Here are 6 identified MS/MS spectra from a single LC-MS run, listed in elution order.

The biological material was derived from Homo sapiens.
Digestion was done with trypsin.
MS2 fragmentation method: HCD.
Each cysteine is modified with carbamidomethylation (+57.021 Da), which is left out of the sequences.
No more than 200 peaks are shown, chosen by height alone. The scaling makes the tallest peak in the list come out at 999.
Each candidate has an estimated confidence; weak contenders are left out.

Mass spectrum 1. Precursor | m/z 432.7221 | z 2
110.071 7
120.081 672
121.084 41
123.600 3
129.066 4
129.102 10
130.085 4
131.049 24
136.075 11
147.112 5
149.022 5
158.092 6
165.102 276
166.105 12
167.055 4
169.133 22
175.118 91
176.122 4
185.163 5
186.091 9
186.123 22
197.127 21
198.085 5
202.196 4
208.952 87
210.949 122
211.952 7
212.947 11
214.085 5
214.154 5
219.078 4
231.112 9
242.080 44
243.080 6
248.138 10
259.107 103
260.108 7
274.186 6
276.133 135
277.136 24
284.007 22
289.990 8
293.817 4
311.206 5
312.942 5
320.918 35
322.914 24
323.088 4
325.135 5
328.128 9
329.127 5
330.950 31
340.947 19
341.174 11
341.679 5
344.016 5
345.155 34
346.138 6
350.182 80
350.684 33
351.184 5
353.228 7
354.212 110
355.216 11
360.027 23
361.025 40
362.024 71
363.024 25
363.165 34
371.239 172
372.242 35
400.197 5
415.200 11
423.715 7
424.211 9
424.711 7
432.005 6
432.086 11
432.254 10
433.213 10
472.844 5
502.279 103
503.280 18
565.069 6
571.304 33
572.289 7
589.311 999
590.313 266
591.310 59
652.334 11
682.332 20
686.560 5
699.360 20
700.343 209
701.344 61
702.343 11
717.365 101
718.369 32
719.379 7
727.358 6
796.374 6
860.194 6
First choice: FQSMPVR
Estimated probability: 99%
Molecular formula: C38H61N11O10S
Neutral mass: 863.430 Da
Fragment matches: 120.081 Imm-F, 121.084 Imm-F iso1, 158.092 y1-NH3, 169.133 int. PV-CO, 175.118 y1, 176.122 y1 iso1, 197.127 int. PV, 219.078 int. SM, 248.138 a2, 259.107 b2-NH3, 260.108 b2-NH3 iso1, 274.186 y2, 276.133 b2, 277.136 b2 iso1, 345.155 b3-H2O, 346.138 b3-NH3, 350.182 y6-H2O++, 350.684 y6-H2O++ iso1, 351.184 y6-H2O++ iso2, 353.228 y3-H2O, 354.212 y3-NH3, 355.216 y3-NH3 iso1, 363.165 b3, 371.239 y3, 372.242 y3 iso1, 415.200 int. SMPV, 423.715 prec-H2O++, 424.211 prec-NH3++, 424.711 prec-NH3++ iso1, 502.279 y4, 503.280 y4 iso1, 571.304 y5-H2O, 572.289 y5-NH3, 589.311 y5, 590.313 y5 iso1, 699.360 y6-H2O, 700.343 y6-NH3, 701.344 y6-NH3 iso1, 702.343 y6-NH3 iso2, 717.365 y6, 718.369 y6 iso1

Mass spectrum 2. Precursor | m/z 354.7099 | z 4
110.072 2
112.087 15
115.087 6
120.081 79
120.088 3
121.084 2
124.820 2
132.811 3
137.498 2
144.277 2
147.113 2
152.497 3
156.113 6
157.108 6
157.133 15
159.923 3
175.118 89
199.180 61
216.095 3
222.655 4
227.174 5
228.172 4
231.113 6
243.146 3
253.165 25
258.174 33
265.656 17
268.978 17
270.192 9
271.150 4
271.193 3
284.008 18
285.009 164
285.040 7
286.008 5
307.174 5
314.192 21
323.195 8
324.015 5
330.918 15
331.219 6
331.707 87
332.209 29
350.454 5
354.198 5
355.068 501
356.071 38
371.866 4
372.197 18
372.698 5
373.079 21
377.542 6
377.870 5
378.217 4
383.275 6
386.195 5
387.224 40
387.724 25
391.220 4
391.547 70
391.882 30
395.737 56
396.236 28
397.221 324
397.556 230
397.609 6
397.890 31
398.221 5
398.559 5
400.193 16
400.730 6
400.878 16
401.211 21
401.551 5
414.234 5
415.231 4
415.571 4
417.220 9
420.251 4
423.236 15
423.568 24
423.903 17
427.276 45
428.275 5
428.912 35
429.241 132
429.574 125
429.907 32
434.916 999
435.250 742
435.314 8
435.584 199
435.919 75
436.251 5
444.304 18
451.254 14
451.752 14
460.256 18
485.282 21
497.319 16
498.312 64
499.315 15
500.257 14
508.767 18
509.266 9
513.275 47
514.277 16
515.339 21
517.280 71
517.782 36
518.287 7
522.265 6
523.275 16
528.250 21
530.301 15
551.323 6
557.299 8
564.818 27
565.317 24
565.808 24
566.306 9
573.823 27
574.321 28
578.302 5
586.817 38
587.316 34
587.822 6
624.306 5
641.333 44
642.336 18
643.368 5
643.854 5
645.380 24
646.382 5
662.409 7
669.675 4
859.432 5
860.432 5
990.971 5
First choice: IIRNEQFAIRR
Estimated probability: 99%
Molecular formula: C62H106N22O16
Neutral mass: 1414.810 Da
Fragment matches: 112.087 Imm-R-NH3, 120.081 Imm-F, 121.084 Imm-F iso1, 157.108 y1-H2O, 175.118 y1, 199.180 a2, 222.655 y3++, 227.174 b2, 258.174 y4++, 270.192 int. IR, 271.150 int. RN, 271.193 int. IR iso1, 307.174 y7+++, 314.192 y2-NH3, 323.195 y5-NH3++, 331.219 y2, 331.707 y5++, 332.209 y5++ iso1, 350.454 prec-NH3++++, 383.275 b3, 387.224 y6-NH3++, 387.724 y6-NH3++ iso1, 395.737 y6++, 396.236 y6++ iso1, 397.221 y9+++, 397.556 y9+++ iso1, 397.890 y9+++ iso2, 398.221 y9+++ iso3, 400.193 int. RNE, 427.276 y3-NH3, 434.916 y10+++, 435.250 y10+++ iso1, 435.584 y10+++ iso2, 435.919 y10+++ iso3, 444.304 y3, 460.256 y7++, 497.319 b4, 498.312 y4-NH3, 499.315 y4-NH3 iso1, 508.767 y8-NH3++, 509.266 y8-NH3++ iso1, 513.275 int. IRNE, 514.277 int. IRNE iso1, 515.339 y4, 517.280 y8++, 517.782 y8++ iso1, 518.287 y8++ iso2, 528.250 int. RNEQ, 586.817 y9-NH3++, 587.316 y9-NH3++ iso1, 587.822 y9-NH3++ iso2, 645.380 y5-NH3, 646.382 y5-NH3 iso1, 662.409 y5

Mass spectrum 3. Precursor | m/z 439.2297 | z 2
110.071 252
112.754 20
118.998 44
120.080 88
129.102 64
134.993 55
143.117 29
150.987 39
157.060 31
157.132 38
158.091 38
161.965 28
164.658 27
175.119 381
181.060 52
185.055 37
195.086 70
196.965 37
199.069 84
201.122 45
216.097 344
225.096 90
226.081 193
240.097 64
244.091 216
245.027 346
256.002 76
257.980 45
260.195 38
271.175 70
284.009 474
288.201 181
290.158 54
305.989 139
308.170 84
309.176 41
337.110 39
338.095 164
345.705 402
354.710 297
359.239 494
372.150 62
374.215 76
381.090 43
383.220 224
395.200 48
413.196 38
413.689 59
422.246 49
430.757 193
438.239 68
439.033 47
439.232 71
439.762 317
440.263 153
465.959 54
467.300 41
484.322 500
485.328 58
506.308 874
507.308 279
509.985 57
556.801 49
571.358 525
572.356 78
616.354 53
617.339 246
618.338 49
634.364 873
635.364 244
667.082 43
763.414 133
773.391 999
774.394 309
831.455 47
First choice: NEQFAIR
Estimated probability: 99%
Molecular formula: C38H60N12O12
Neutral mass: 876.445 Da
Fragment matches: 120.080 Imm-F, 158.091 y1-NH3, 175.119 y1, 216.097 a2, 226.081 b2-H2O, 244.091 b2, 271.175 y2-NH3, 288.201 y2, 359.239 y3, 372.150 b3, 439.232 prec++, 506.308 y4, 507.308 y4 iso1, 617.339 y5-NH3, 618.338 y5-NH3 iso1, 634.364 y5, 635.364 y5 iso1, 763.414 y6

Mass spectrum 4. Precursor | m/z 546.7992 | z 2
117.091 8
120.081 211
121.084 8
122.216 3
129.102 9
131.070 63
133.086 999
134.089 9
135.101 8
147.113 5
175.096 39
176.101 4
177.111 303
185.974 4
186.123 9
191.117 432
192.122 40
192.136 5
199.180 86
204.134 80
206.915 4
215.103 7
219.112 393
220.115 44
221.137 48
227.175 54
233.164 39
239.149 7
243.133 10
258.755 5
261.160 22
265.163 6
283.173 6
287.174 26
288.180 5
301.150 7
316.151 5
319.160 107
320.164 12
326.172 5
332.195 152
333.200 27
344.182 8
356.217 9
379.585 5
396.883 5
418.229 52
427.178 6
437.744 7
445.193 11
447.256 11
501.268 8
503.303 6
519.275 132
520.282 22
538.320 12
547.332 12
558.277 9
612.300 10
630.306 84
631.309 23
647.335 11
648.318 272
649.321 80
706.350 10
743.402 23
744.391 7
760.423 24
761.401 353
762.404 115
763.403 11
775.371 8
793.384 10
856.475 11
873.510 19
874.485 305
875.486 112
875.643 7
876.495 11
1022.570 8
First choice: AFLLQ(+0.98)TVDGK
Estimated probability: 99%
Molecular formula: C50H81N11O16
Neutral mass: 1091.584 Da
Fragment matches: 120.081 Imm-F, 121.084 Imm-F iso1, 129.102 y1-H2O, 147.113 y1, 186.123 y2-H2O, 191.117 a2, 192.122 a2 iso1, 199.180 int. LL-CO, 204.134 y2, 215.103 int. VD, 219.112 b2, 220.115 b2 iso1, 227.175 int. LL, 233.164 int. FL-CO, 243.133 int. LQ(+0.98), 261.160 int. FL, 301.150 y3-H2O, 316.151 y6-NH3++, 319.160 y3, 320.164 y3 iso1, 326.172 int. LQ(+0.98)T-H2O, 332.195 b3, 333.200 b3 iso1, 344.182 int. LQ(+0.98)T, 356.217 int. LLQ(+0.98), 418.229 y4, 437.744 y8++, 445.193 int. Q(+0.98)TVD, 501.268 y5-H2O, 519.275 y5, 520.282 y5 iso1, 630.306 y6-H2O, 631.309 y6-H2O iso1, 648.318 y6, 649.321 y6 iso1, 761.401 y7, 762.404 y7 iso1, 763.403 y7 iso2, 856.475 y8-H2O, 874.485 y8, 875.486 y8 iso1, 876.495 y8 iso2

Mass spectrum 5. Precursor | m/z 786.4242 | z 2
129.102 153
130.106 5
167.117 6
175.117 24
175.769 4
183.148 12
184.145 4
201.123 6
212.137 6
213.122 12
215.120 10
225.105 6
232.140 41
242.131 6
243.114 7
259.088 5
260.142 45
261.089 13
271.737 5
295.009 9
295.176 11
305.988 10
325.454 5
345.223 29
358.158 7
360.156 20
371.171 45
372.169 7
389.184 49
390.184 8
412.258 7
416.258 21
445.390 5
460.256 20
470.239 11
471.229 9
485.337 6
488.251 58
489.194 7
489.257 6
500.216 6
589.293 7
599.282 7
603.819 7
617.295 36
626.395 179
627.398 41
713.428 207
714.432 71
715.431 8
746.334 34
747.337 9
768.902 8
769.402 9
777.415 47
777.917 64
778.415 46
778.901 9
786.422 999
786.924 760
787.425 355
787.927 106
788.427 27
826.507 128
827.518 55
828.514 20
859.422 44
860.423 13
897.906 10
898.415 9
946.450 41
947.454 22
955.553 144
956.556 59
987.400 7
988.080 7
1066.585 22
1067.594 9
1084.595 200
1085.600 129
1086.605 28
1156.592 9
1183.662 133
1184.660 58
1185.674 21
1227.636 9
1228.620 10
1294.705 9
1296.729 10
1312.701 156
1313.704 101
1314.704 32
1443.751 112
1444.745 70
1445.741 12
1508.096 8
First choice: KMEVEELSPLALGR
Estimated probability: 99%
Molecular formula: C68H118N18O22S
Neutral mass: 1570.834 Da
Fragment matches: 175.117 y1, 201.123 int. LS, 232.140 y2, 242.131 b2-H2O, 243.114 b2-NH3, 260.142 b2, 261.089 int. ME, 345.223 y3, 358.158 int. EVE, 360.156 int. MEV, 371.171 b3-H2O, 389.184 b3, 390.184 b3 iso1, 416.258 y4, 460.256 a4, 470.239 b4-H2O, 471.229 b4-NH3, 488.251 b4, 489.257 b4 iso1, 599.282 b5-H2O, 617.295 b5, 626.395 y6, 627.398 y6 iso1, 713.428 y7, 714.432 y7 iso1, 715.431 y7 iso2, 746.334 b6, 747.337 b6 iso1, 777.415 prec-H2O++, 777.917 prec-NH3++, 778.415 prec-NH3++ iso1, 786.422 prec++, 786.924 prec++ iso1, 787.425 prec++ iso2, 787.927 prec++ iso3, 826.507 y8, 827.518 y8 iso1, 828.514 y8 iso2, 859.422 b7, 860.423 b7 iso1, 946.450 b8, 947.454 b8 iso1, 955.553 y9, 956.556 y9 iso1, 1066.585 y10-H2O, 1067.594 y10-H2O iso1, 1084.595 y10, 1085.600 y10 iso1, 1086.605 y10 iso2, 1156.592 b10, 1183.662 y11, 1184.660 y11 iso1, 1227.636 b11, 1294.705 y12-H2O, 1312.701 y12, 1313.704 y12 iso1, 1314.704 y12 iso2, 1443.751 y13, 1444.745 y13 iso1, 1445.741 y13 iso2

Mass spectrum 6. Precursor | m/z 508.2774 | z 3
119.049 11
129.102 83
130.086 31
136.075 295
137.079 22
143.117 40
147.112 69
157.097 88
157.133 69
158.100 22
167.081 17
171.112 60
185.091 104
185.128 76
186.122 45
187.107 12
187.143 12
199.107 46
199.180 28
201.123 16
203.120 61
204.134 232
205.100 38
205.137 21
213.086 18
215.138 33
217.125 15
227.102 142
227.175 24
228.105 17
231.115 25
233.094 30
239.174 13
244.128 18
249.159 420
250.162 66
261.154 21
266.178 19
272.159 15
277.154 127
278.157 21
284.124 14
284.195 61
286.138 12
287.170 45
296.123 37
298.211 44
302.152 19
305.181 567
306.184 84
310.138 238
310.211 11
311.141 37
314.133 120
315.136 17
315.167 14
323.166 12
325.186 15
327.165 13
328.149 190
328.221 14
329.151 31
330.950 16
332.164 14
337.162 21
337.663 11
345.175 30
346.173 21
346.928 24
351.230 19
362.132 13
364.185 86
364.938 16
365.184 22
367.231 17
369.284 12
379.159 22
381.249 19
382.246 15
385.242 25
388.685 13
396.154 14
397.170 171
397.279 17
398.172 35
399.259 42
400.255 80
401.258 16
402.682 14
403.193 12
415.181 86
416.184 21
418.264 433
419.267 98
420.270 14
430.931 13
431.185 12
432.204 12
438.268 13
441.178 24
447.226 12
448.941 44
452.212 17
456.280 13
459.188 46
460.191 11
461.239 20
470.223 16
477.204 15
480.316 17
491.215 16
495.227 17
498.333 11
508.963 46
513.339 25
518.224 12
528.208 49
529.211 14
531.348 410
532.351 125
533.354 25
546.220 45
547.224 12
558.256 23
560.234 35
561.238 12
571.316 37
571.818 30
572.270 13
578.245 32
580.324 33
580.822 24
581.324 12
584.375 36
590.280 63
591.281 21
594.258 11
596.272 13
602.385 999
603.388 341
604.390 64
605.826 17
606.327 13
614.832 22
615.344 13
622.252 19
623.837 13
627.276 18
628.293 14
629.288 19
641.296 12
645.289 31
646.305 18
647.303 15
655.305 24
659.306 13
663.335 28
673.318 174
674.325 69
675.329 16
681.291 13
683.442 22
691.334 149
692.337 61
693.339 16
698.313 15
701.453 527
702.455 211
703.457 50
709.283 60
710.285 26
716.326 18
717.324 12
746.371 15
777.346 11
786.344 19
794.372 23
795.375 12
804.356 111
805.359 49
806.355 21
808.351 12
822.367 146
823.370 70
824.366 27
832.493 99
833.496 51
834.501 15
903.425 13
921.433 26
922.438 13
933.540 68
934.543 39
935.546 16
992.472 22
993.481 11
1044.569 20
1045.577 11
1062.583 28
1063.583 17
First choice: YISPETMVALLTGK
Estimated probability: 99%
Molecular formula: C69H115N15O21S
Neutral mass: 1521.810 Da
Fragment matches: 129.102 y1-H2O, 130.086 y1-NH3, 136.075 Imm-Y, 137.079 Imm-Y iso1, 143.117 int. VA-CO, 147.112 y1, 157.097 int. SP-CO, 157.133 int. AL-CO, 158.100 int. SP-CO iso1, 167.081 int. SP-H2O, 171.112 int. VA, 185.091 int. SP, 185.128 int. AL, 186.122 y2-H2O, 187.107 y2-NH3, 187.143 int. LT-CO, 199.107 int. PE-CO, 199.180 int. LL-CO, 201.123 y4-NH3++, 203.120 int. MV-CO, 204.134 y2, 205.100 int. TM-CO, 205.137 y2 iso1, 215.138 int. LT, 227.102 int. PE, 227.175 int. LL, 228.105 int. PE iso1, 231.115 int. MV, 233.094 int. TM, 249.159 a2, 250.162 a2 iso1, 266.178 y5++, 272.159 int. LTG, 277.154 b2, 278.157 b2 iso1, 284.195 int. VAL, 287.170 y3-H2O, 296.123 int. SPE-H2O, 298.211 int. ALL, 302.152 int. MVA, 305.181 y3, 306.184 y3 iso1, 310.138 int. PET-H2O, 310.211 int. LLT-H2O, 311.141 int. PET-H2O iso1, 314.133 int. SPE, 315.136 int. SPE iso1, 328.149 int. PET, 328.221 int. LLT, 329.151 int. PET iso1, 332.164 int. TMV, 346.173 b3-H2O, 351.230 y7++, 364.185 b3, 385.242 int. LLTG, 397.279 int. VALL, 399.259 int. ALLT, 400.255 y4-H2O, 401.258 y4-H2O iso1, 415.181 int. SPET, 416.184 int. SPET iso1, 418.264 y4, 419.267 y4 iso1, 420.270 y4 iso2, 459.188 int. PETM, 460.191 int. PETM iso1, 461.239 b4, 513.339 y5-H2O, 531.348 y5, 532.351 y5 iso1, 533.354 y5 iso2, 558.256 int. PETMV, 571.316 y11-H2O++, 571.818 y11-H2O++ iso1, 572.270 b5-H2O, 580.324 y11++, 580.822 y11++ iso1, 581.324 y11++ iso2, 584.375 y6-H2O, 590.280 b5, 591.281 b5 iso1, 602.385 y6, 603.388 y6 iso1, 604.390 y6 iso2, 614.832 y12-H2O++, 623.837 y12++, 663.335 a6, 673.318 b6-H2O, 674.325 b6-H2O iso1, 675.329 b6-H2O iso2, 683.442 y7-H2O, 691.334 b6, 692.337 b6 iso1, 693.339 b6 iso2, 701.453 y7, 702.455 y7 iso1, 703.457 y7 iso2, 794.372 a7, 795.375 a7 iso1, 804.356 b7-H2O, 805.359 b7-H2O iso1, 806.355 b7-H2O iso2, 822.367 b7, 823.370 b7 iso1, 824.366 b7 iso2, 832.493 y8, 833.496 y8 iso1, 834.501 y8 iso2, 903.425 b8-H2O, 921.433 b8, 922.438 b8 iso1, 933.540 y9, 934.543 y9 iso1, 935.546 y9 iso2, 992.472 b9, 993.481 b9 iso1, 1044.569 y10-H2O, 1045.577 y10-H2O iso1, 1062.583 y10, 1063.583 y10 iso1